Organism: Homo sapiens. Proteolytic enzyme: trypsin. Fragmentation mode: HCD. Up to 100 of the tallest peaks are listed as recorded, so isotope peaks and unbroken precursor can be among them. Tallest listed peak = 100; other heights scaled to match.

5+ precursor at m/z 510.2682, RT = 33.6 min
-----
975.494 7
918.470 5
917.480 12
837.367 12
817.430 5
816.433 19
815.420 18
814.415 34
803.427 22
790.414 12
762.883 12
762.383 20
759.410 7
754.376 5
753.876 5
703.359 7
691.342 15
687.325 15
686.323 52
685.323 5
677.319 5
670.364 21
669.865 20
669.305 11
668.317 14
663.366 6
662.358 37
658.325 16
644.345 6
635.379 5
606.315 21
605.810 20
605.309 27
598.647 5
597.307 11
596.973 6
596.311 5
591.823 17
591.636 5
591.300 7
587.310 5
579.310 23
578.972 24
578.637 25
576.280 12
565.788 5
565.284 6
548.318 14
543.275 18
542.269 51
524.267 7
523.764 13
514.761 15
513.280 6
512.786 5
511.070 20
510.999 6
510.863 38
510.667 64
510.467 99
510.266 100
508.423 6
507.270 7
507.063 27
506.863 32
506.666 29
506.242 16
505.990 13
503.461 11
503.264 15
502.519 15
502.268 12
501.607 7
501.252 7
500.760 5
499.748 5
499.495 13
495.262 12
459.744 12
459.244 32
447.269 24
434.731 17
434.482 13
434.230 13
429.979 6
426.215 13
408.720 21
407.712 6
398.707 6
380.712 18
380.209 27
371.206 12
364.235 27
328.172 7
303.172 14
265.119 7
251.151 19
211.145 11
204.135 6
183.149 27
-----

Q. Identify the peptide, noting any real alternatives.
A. GNRVDGSKPIWKYETGPGGTSRGK
Estimated confidence: 0.99

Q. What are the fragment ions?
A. 183.15 (internal PI-CO); 204.14 (y(2)); 211.15 (internal PI); 303.17 (y(6)^2); 328.17 (b(3)); 371.21 (y(8)-H2O^2); 380.21 (y(8)^2); 380.71 (y(8)^2 isotope); 398.71 (b(8)-H2O^2); 407.71 (b(8)^2); 408.72 (y(9)^2); 447.27 (y(4)); 459.24 (y(10)^2); 459.74 (y(10)^2 isotope); 506.67 (prec-H2O^5); 506.86 (prec-NH3^5); 507.06 (prec-NH3^5 isotope); 510.27 (prec^5); 510.47 (prec^5 isotope); 510.67 (prec^5 2nd isotope); 510.86 (prec^5 3rd isotope); 512.79 (b(10)^2); 514.76 (y(11)-H2O^2); 523.76 (y(11)^2); 524.27 (y(11)^2 isotope); 542.27 (b(5)); 543.28 (b(5) isotope); 548.32 (y(5)); 578.64 (y(16)^3); 578.97 (y(16)^3 isotope); 579.31 (y(16)^3 2nd isotope); 596.97 (b(16)^3); 597.31 (b(11)-NH3^2); 644.35 (y(7)-H2O); 658.33 (a(7)); 662.36 (y(7)); 663.37 (y(7) isotope); 668.32 (b(7)-H2O); 669.87 (b(12)^2); 670.36 (b(12)^2 isotope); 686.32 (b(7)); 687.33 (b(7) isotope); 753.88 (y(14)-NH3^2); 754.38 (y(14)-NH3^2 isotope); 759.41 (y(8)); 762.38 (y(14)^2); 762.88 (y(14)^2 isotope); 814.42 (b(8)); 815.42 (b(8) isotope); 816.43 (y(9)); 817.43 (y(9) isotope); 917.48 (y(10))

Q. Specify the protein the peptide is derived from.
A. FMR1-interacting protein NUFIP2 (NUFIP2, Q7Z417), residues 270 to 293.

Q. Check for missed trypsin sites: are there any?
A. missed=3; after R3, K12 and R22.

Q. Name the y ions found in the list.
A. y2, y4, y5, y6, y7, y8, y9, y10, y11, y14 and y16.